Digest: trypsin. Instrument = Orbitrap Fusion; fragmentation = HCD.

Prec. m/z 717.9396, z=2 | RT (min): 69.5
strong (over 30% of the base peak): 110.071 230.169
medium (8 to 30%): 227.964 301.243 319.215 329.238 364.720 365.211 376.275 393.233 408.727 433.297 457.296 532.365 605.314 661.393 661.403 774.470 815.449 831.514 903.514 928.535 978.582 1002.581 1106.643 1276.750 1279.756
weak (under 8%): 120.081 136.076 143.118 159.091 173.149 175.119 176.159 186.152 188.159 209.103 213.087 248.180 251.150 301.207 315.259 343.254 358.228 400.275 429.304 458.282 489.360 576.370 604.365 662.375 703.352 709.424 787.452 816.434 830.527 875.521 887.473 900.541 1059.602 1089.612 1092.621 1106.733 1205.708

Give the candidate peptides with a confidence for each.
(tmt)-VQFGLQ(deam)VGK(tmt)
Confidence in the match: 99%

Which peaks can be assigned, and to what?
120.081 [imm(F)]; 230.169 [intact tag]; 301.243 [a1+]; 329.238 [b1+]; 376.275 [y1+]; 429.304 [a2+]; 433.297 [y2+]; 457.296 [b2+]; 532.365 [y3+]; 576.370 [a3+]; 604.365 [b3+]; 661.393 [b4+]; 661.403 [y4+]; 709.424 [prec-NH3++]; 774.470 [b5+]; 831.514 [y6+]; 875.521 [a6+]; 903.514 [b6+]; 978.582 [y7+]; 1002.581 [b7+]; 1059.602 [b8+]; 1089.612 [y8-NH3+]; 1106.643 [y8+]